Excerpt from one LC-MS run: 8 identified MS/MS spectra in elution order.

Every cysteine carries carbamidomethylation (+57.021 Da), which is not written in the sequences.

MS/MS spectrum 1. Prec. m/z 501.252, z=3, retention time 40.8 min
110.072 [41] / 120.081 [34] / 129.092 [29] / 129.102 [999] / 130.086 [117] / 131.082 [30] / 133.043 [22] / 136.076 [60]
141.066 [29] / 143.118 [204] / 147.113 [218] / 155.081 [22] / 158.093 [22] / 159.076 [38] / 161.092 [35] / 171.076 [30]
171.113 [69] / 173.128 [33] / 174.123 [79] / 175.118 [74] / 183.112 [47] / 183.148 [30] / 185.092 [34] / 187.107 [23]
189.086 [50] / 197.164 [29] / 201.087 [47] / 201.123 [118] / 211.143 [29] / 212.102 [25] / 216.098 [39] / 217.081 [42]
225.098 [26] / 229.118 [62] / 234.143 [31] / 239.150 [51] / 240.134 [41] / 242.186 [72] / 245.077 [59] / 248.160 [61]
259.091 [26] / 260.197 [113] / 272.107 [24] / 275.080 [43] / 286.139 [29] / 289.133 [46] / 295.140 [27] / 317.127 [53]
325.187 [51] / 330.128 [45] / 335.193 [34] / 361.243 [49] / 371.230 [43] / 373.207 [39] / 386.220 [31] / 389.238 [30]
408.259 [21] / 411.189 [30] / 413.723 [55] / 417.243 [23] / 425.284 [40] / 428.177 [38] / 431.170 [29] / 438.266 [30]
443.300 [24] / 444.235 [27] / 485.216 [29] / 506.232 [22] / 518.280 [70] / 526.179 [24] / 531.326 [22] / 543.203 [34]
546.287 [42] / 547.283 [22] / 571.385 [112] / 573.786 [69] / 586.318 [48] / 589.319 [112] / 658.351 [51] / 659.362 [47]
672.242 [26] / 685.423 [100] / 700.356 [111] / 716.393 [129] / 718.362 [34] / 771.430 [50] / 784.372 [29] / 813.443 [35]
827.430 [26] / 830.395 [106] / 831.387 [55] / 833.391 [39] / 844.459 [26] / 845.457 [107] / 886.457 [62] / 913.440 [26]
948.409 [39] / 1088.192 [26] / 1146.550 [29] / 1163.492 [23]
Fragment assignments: {"147.113": "y1", "260.197": "y2", "389.238": "y3", "518.280": "y4", "589.319": "y5", "718.362": "y6", "833.391": "y7", "948.409": "y8", "1163.492": "y10", "242.186": "b2", "784.372": "b7", "129.102": "y1-H2O", "130.086": "y1-NH3", "371.230": "y3-H2O", "700.356": "y6-H2O", "408.259": "b4-H2O"}
Proposed sequence: KLPSQDDEAEELK
Reliability: 99%
Cleavages seen: 10 of 12
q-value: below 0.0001
Protein match: Cyclic nucleotide-gated channel beta-1 (Cngb1, E1AZ71)
Protein positions: 590-602
Stretches of unproven order: K1-L2, S4-Q5
Likely interfering peptide: IDLSHVTSK [z=2] - b2 229.118, y2 234.143, y3 335.193, y6 658.351, y7 771.430, y8 886.457

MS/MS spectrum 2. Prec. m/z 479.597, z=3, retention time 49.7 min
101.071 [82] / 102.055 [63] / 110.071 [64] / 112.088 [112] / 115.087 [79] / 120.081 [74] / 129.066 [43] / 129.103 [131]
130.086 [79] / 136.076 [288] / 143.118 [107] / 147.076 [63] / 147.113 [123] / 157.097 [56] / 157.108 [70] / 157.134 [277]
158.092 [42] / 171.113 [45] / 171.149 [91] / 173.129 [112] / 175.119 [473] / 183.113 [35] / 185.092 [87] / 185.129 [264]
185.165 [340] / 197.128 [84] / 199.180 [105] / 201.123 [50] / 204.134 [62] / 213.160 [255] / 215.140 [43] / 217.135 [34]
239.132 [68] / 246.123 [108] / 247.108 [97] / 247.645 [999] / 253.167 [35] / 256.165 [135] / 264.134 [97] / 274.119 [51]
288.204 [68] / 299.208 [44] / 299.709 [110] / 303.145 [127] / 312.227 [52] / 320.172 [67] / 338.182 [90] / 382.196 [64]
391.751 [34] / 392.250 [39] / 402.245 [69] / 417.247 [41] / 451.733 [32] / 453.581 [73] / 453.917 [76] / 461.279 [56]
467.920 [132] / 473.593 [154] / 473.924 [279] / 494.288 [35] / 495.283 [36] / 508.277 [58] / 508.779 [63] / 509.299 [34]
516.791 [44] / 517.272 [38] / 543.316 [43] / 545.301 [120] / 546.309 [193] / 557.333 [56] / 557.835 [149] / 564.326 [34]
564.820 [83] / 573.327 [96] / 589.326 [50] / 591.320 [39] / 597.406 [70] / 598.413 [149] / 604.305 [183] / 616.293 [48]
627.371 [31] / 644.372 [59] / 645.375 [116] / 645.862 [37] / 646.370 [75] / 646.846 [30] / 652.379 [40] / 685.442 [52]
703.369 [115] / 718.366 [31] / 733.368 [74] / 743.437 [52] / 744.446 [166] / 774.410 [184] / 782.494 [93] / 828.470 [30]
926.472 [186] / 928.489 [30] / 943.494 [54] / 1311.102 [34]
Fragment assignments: {"175.119": "y1", "494.288": "y3", "247.645": "y3++", "382.196": "y6++", "516.791": "y8++", "573.327": "y9++", "828.470": "b7", "943.494": "b8", "157.108": "y1-H2O", "158.092": "y1-NH3", "239.132": "y3-NH3++", "451.733": "y7-NH3++", "508.277": "y8-NH3++", "564.326": "y9-H2O++", "564.820": "y9-NH3++", "645.862": "y10-H2O++", "274.119": "b2-H2O", "926.472": "b8-NH3", "101.071": "a1", "264.134": "a2", "473.593": "precursor-H2O+++", "473.924": "precursor-NH3+++", "112.088": "imm R-NH3", "136.076": "imm Y", "508.779": "y8-NH3++ isotope"}
Proposed sequence: QYLLRPGDYRR
Reliability: 99%
Cleavages seen: 6 of 10
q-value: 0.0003
Protein match: Gamma-crystallin A (Cryga, P04345)
Protein positions: 143-153
Stretches of unproven order: Q1-Y2, L4-R5, P6-G7, Y9-R10

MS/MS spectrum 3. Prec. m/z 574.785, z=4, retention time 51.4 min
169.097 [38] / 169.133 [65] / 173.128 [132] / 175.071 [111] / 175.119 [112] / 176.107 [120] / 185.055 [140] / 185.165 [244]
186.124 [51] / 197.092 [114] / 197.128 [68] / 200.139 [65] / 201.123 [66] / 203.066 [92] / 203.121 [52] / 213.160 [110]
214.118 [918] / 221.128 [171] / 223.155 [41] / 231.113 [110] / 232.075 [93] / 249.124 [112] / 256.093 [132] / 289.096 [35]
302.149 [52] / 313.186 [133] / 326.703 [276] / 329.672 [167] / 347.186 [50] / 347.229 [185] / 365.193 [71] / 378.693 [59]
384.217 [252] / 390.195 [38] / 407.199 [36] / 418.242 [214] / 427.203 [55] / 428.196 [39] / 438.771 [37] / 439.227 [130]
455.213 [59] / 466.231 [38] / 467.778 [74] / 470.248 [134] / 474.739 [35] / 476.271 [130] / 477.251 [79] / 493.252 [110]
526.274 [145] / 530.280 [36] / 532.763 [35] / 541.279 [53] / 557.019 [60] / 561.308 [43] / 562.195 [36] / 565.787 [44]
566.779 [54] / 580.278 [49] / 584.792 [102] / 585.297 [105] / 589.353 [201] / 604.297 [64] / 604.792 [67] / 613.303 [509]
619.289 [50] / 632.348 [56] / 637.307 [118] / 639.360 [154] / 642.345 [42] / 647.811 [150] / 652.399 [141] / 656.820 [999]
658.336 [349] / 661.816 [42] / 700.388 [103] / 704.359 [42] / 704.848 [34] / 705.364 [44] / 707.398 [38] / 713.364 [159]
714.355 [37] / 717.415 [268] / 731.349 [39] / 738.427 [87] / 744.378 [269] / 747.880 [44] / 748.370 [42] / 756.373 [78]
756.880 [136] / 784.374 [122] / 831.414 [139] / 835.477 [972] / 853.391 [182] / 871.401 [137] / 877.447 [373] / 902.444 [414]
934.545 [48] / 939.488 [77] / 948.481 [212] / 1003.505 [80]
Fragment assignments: {"175.119": "y1", "652.399": "y5", "326.703": "y5++", "384.217": "y6++", "477.251": "y8++", "541.279": "y9++", "584.792": "y10++", "390.195": "y10+++", "613.303": "y11++", "656.820": "y12++", "713.364": "y13++", "756.880": "y14++", "902.444": "y17++", "365.193": "b3", "493.252": "b4", "580.278": "b5", "637.307": "b6", "784.374": "b7", "871.401": "b8", "532.763": "y9-NH3++", "604.297": "y11-H2O++", "604.792": "y11-NH3++", "647.811": "y12-H2O++", "704.359": "y13-H2O++", "704.848": "y13-NH3++", "747.880": "y14-H2O++", "748.370": "y14-NH3++", "347.186": "b3-H2O", "619.289": "b6-H2O", "853.391": "b8-H2O", "427.203": "b8-H2O++", "200.139": "a2", "756.373": "a7", "585.297": "y10++ isotope"}
Proposed sequence: NLHQSGFSLSGSQADDHIARR
Reliability: 99%
Cleavages seen: 14 of 20
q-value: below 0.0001
Protein match: Dihydropyrimidinase-related protein 4 (Dpysl4, O35098)
Protein positions: 533-553
Stretches of unproven order: N1-H3, A14-D15, H17-R20
Likely interfering peptide: VNVPVIGGHAGK [z=2] - b2 214.118, b3 313.186, y6 526.274, y7 639.360, y8 738.427, y9 835.477, y10 934.545

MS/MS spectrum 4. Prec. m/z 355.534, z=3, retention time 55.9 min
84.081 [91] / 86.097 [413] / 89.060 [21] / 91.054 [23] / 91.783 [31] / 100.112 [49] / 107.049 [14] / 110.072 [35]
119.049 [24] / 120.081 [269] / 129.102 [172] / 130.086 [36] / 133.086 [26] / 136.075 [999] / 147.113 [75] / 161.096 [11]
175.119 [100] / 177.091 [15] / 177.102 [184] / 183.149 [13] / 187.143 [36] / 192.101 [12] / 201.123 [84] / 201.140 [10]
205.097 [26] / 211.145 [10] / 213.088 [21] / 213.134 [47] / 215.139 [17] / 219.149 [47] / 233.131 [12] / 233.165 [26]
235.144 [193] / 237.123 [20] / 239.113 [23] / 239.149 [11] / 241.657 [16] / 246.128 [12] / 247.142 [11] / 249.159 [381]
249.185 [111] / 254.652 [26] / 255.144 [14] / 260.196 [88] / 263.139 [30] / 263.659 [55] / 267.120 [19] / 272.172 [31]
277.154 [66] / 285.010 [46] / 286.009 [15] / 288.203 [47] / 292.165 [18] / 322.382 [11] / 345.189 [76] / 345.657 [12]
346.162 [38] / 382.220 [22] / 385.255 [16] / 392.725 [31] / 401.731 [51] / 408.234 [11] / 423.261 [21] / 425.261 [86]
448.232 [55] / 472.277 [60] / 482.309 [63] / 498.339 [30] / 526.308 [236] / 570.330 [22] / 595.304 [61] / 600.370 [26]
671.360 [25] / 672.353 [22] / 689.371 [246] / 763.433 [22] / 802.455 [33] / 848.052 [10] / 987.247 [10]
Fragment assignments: {"175.119": "y1", "288.203": "y2", "425.261": "y3", "213.134": "y3++", "526.308": "y4", "263.659": "y4++", "689.371": "y5", "345.189": "y5++", "802.455": "y6", "401.731": "y6++", "263.139": "b2", "408.234": "y3-NH3", "254.652": "y4-H2O++", "255.144": "y4-NH3++", "671.360": "y5-H2O", "392.725": "y6-H2O++", "235.144": "a2", "239.113": "int TH", "249.159": "int YL-CO", "277.154": "int YL", "86.097": "imm L/I", "110.072": "imm H", "136.075": "imm Y"}
Proposed sequence: VYLYTHLR
Reliability: 99%
Cleavages seen: 6 of 7
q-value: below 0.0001
Stretches of unproven order: V1-Y2

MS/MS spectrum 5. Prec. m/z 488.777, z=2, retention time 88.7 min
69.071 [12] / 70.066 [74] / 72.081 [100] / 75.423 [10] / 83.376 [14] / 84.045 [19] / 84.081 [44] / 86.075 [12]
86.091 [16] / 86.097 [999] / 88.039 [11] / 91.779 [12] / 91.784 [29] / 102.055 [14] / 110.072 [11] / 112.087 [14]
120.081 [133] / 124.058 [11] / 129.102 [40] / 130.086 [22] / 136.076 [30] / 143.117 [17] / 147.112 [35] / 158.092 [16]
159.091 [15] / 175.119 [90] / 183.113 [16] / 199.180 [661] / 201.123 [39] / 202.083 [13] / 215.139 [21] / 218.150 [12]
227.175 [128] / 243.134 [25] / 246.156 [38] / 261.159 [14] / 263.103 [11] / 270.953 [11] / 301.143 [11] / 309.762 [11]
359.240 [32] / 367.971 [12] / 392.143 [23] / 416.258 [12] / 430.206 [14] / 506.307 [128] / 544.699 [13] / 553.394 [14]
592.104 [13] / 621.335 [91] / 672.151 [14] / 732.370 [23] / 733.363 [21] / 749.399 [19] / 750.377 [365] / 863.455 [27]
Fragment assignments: {"175.119": "y1", "246.156": "y2", "359.240": "y3", "506.307": "y4", "621.335": "y5", "750.377": "y6", "863.455": "y7", "227.175": "b2", "158.092": "y1-NH3", "732.370": "y6-H2O", "199.180": "a2", "215.139": "int IE-CO", "243.134": "int IE", "261.159": "int FL", "263.103": "int DF", "392.143": "int EDF", "84.045": "imm E-H2O", "86.097": "imm L/I", "88.039": "imm D", "102.055": "imm E", "112.087": "imm R-NH3", "120.081": "imm F"}
Proposed sequence: LIEDFLAR
Reliability: 99%
Cleavages seen: 7 of 7
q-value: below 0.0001
Protein match: Trafficking protein particle complex subunit 3 (Trappc3, O55013)
Protein positions: 55-62
Stretches of unproven order: none

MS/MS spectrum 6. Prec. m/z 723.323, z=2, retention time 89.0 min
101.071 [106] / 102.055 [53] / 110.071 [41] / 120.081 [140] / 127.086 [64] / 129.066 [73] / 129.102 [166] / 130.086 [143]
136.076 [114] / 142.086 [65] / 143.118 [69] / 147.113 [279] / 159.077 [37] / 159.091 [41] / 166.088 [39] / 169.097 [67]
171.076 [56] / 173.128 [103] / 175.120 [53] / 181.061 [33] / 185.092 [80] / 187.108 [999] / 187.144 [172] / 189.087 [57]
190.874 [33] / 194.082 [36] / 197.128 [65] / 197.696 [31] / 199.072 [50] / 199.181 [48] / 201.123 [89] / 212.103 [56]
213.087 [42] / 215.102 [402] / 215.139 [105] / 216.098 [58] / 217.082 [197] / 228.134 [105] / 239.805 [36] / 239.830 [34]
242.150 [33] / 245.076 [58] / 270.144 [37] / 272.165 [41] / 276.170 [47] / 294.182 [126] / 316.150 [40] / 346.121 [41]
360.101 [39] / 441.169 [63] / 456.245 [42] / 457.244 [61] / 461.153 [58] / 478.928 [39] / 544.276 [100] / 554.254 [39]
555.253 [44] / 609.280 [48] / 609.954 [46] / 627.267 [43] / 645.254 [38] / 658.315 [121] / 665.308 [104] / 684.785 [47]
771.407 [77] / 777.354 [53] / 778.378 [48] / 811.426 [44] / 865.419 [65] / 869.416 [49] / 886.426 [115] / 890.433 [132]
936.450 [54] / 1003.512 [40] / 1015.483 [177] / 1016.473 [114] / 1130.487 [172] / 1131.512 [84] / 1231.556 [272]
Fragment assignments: {"147.113": "y1", "294.182": "y2", "457.244": "y3", "544.276": "y4", "658.315": "y5", "771.407": "y6", "886.426": "y7", "1015.483": "y8", "1130.487": "y9", "1231.556": "y10", "215.102": "b2", "316.150": "b3", "129.102": "y1-H2O", "130.086": "y1-NH3", "276.170": "y2-H2O", "869.416": "y7-NH3", "187.108": "a2", "173.128": "int VT-CO", "189.087": "int TD-CO", "199.072": "int TD-H2O", "201.123": "int VT", "217.082": "int TD", "228.134": "int LN", "245.076": "int DE", "360.101": "int DED", "461.153": "int TDED", "102.055": "imm E", "120.081": "imm F", "136.076": "imm Y"}
Proposed sequence: DVTDEDLNSYFK
Reliability: 99%
Cleavages seen: 10 of 11
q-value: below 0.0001
Protein match: 3-hydroxyisobutyryl-CoA hydrolase, mitochondrial (Hibch, Q8QZS1)
Protein positions: 365-376
Stretches of unproven order: D1-V2

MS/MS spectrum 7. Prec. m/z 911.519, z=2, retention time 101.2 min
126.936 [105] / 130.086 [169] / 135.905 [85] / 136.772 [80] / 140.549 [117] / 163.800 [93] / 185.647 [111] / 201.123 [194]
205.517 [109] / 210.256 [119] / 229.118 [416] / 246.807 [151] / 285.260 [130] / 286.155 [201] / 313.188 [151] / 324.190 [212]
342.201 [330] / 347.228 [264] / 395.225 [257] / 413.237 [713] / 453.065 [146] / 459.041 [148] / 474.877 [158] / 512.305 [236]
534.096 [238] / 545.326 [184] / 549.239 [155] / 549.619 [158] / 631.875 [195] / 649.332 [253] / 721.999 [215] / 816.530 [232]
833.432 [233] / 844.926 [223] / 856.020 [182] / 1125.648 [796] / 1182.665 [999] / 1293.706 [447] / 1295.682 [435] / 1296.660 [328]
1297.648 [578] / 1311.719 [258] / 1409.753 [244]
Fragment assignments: {"347.228": "y3", "816.530": "y8", "1125.648": "y11", "1182.665": "y12", "229.118": "b2", "342.201": "b3", "413.237": "b4", "512.305": "b5", "130.086": "y1-NH3", "1293.706": "y13-NH3", "324.190": "b3-H2O", "395.225": "b4-H2O", "201.123": "a2"}
Proposed sequence: EVIAVQGPPDGTVLVSIK
Reliability: 90%
Cleavages seen: 8 of 17
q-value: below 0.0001
Protein match: Synaptojanin-1 (Synj1, Q8CHC4)
Protein positions: 884-901
Stretches of unproven order: E1-V2, P8-D10, G11-V15, S16-K18

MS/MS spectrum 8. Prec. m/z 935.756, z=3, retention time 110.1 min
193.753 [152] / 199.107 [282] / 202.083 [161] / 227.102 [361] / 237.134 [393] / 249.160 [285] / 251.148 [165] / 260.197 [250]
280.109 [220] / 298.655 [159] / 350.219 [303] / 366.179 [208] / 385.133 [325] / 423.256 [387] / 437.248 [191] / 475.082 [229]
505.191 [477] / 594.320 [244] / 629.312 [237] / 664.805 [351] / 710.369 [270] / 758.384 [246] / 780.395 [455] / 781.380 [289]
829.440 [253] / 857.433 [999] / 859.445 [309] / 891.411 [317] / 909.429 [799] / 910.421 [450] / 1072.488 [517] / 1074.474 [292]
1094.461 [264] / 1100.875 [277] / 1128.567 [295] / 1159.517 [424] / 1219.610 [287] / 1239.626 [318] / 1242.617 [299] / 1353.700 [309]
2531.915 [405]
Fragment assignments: {"260.197": "y2", "423.256": "y3", "594.320": "y5", "780.395": "y7", "909.429": "y8", "1072.488": "y9", "1159.517": "y10", "237.134": "b2", "350.219": "b3", "437.248": "b4", "710.369": "b6", "857.433": "b7", "891.411": "y8-H2O", "829.440": "a7", "199.107": "int PE-CO", "202.083": "int NS", "227.102": "int PE", "251.148": "int HL", "505.191": "int PEYD"}
Proposed sequence: VHLSICFPEYDGNNSYEDAGNYIK
Reliability: 99%
Cleavages seen: 12 of 23
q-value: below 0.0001
Protein match: Guanine nucleotide-binding protein G(t) subunit alpha-2 (Gnat2, P50149)
Protein positions: 281-304
Stretches of unproven order: V1-H2, I5-C6, P8-N14, D18-A19, G20-N21, I23-K24

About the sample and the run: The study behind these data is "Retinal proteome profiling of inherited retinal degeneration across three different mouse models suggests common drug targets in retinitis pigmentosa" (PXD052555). Taxonomy: Mus musculus. Frozen retinas ground in liquid nitrogen, lysed in SDC buffer, reduced with TCEP, alkylated with chloroacetamide, digested with Lys-C and trypsin, desalted on C18; label-free DDA LC-MS/MS on Q Exactive, MaxQuant/MaxLFQ quantification. Recorded for this sample: material: retina; genotype: wild type; health: healthy; time: postnatal day 38; setting: dark rearing to postnatal day 28, then cyclic light rearing for 9 days; sex: male. The protease here was trypsin. Spectra were acquired by HCD fragmentation; the instrument was Q Exactive.